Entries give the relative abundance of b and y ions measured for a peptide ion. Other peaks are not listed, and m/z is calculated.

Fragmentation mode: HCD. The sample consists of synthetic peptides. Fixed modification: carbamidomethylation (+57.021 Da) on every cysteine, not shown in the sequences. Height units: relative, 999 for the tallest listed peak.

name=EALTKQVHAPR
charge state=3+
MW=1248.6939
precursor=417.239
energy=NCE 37
M/Z | Relative intensity | Ion
----- | ----- | -----
936.537 | 40 | y8+
835.490 | 140 | y7+
707.395 | 709 | y6+
579.336 | 709 | y5+
525.314 | 40 | y9++
480.268 | 999 | y4+
468.772 | 270 | y8++
418.248 | 230 | y7++
354.201 | 40 | y6++
343.209 | 689 | y3+
290.172 | 100 | y5++
272.172 | 470 | y2+
240.638 | 250 | y4++
201.087 | 120 | b2+
175.119 | 659 | y1+
//

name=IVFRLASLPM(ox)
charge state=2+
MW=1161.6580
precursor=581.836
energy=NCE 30
M/Z | Relative intensity | Ion
----- | ----- | -----
950.513 | 70 | y8+
900.567 | 569 | b8+
787.482 | 110 | b7+
700.450 | 40 | b6+
516.329 | 20 | b4+
376.190 | 30 | y3+
263.106 | 999 | y2+
213.160 | 20 | b2+
166.053 | 100 | y1+
//

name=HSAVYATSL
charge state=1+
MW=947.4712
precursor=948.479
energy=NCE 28
M/Z | Relative intensity | Ion
----- | ----- | -----
817.384 | 260 | b8+
730.352 | 490 | b7+
724.388 | 40 | y7+
653.350 | 30 | y6+
629.304 | 709 | b6+
558.267 | 689 | b5+
554.282 | 70 | y5+
395.204 | 999 | b4+
296.135 | 390 | b3+
225.098 | 300 | b2+
//

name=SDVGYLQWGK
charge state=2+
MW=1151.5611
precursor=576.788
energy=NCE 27
M/Z | Relative intensity | Ion
----- | ----- | -----
1065.536 | 10 | y9+
950.509 | 230 | y8+
949.441 | 20 | b8+
851.441 | 999 | y7+
794.420 | 250 | y6+
763.362 | 20 | b7+
635.304 | 30 | b6+
631.356 | 300 | y5+
522.219 | 60 | b5+
518.272 | 130 | y4+
475.758 | 190 | y8++
397.713 | 40 | y6++
390.214 | 210 | y3+
359.156 | 90 | b4+
302.135 | 120 | b3+
204.134 | 100 | y2+
203.066 | 270 | b2+
147.113 | 40 | y1+
//

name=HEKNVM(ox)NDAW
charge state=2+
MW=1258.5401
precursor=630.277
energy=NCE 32
M/Z | Relative intensity | Ion
----- | ----- | -----
1122.488 | 80 | y9+
1055.458 | 220 | b9+
993.446 | 80 | y8+
984.420 | 140 | b8+
869.393 | 80 | b7+
755.350 | 180 | b6+
652.240 | 40 | y5+
608.315 | 240 | b5+
528.232 | 340 | b9++
509.247 | 70 | b4+
492.714 | 999 | b8++
435.200 | 160 | b7++
395.204 | 70 | b3+
378.179 | 80 | b6++
276.134 | 260 | y2+
267.109 | 330 | b2+
205.097 | 500 | y1+
//